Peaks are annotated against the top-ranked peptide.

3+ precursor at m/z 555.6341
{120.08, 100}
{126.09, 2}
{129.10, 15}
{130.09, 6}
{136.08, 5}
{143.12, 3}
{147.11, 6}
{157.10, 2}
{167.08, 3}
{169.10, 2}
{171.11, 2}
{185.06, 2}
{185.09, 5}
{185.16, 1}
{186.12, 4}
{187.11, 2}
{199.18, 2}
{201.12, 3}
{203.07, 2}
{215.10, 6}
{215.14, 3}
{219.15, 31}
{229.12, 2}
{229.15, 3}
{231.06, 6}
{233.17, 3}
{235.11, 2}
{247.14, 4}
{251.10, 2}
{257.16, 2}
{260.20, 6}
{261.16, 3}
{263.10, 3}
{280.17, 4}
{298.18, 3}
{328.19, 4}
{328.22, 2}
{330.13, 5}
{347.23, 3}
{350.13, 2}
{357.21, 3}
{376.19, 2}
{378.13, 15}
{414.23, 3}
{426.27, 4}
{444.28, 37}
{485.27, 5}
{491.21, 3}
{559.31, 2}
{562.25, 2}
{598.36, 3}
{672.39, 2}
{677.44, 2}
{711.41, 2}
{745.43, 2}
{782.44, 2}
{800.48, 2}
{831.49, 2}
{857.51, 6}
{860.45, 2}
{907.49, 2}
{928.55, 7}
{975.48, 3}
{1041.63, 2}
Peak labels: y1 +K 147.11 | y2 +I 260.20 | y3 +S 347.23 | y4 +P 444.28 | y5 +D 559.31 | y6 +I 672.39 | y7 +K 800.48 | y8 +G 857.51 | y9 +A 928.55 | y10 +L 1041.63 | b2 +FV 247.14 | y1-H2O 129.10 | y1-NH3 130.09 | y4-H2O 426.27 | y6-NH3++ 328.19 | a2 219.15 | internal PS-CO 157.10 | internal PS-H2O 167.08 | internal PS 185.09 | internal GK 186.12 | internal VD-CO 187.11 | internal SI 201.12 | internal DD-CO 203.07 | internal VD 215.10 | internal ID 229.12 | internal DD 231.06 | internal FL-CO 233.17 | internal DF-CO 235.11 | internal AGK 257.16 | internal FL 261.16 | internal DF 263.10 | internal PSI-H2O 280.17 | internal PSI 298.18 | internal VDD 330.13 | internal KID 357.21 | internal DFL 376.19 | internal DDF 378.13 | internal GKID 414.23 | internal DDFL 491.21 | Imm-F 120.08
Likeliest peptide: FVDDFLAGKIDPSIK
Confidence: 0.99
Modifications: none
Chemical formula: C78H121N17O23
Mass error: -1.0 ppm
Cleavages seen: 11 of 14
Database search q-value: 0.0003
Order taken from the database: F1-V2, D3-F5

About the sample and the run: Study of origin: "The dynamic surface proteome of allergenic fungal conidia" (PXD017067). Recorded for this sample: organism: Alternaria alternata; material: resting conidia. Digest: trypsin. Acquired on Q Exactive.